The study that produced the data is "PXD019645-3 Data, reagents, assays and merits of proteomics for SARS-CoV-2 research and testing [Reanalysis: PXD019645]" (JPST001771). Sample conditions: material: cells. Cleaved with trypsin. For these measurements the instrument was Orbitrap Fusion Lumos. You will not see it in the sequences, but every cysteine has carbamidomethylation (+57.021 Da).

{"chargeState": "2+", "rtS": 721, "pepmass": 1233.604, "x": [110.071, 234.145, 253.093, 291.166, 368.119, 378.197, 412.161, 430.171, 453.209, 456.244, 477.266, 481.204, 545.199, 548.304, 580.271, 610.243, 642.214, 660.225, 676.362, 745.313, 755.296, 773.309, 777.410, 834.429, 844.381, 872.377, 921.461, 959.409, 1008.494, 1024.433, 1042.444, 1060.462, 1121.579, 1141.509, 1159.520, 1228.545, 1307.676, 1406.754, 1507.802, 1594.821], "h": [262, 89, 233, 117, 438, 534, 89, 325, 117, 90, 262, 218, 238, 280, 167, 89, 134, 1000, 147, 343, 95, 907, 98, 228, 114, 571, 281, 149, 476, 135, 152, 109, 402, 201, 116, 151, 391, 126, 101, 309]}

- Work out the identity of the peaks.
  {"Imm-H": 110.071, "y2": 234.145, "int. HD": 253.093, "y3": 291.166, "int. HDD": 368.119, "y4": 378.197, "b3-H2O": 412.161, "b3": 430.171, "y5": 477.266, "int. HDDI": 481.204, "b4": 545.199, "y6": 548.304, "b5-H2O": 642.214, "b5": 660.225, "y7": 676.362, "a6": 745.313, "b6-H2O": 755.296, "b6": 773.309, "y8": 777.410, "y9": 834.429, "a7": 844.381, "b7": 872.377, "y10": 921.461, "b8": 959.409, "y11": 1008.494, "b9-H2O": 1042.444, "b9": 1060.462, "y12": 1121.579, "b10-H2O": 1141.509, "b10": 1159.520, "b11-H2O": 1228.545, "y14": 1307.676, "y15": 1406.754, "y16": 1507.802, "y17": 1594.821}

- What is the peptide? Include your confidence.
  YEHDDIVSTVSVLSSGTQAVSGSK (99%)

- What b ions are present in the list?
  b3, b4, b5, b6, b7, b8, b9 and b10.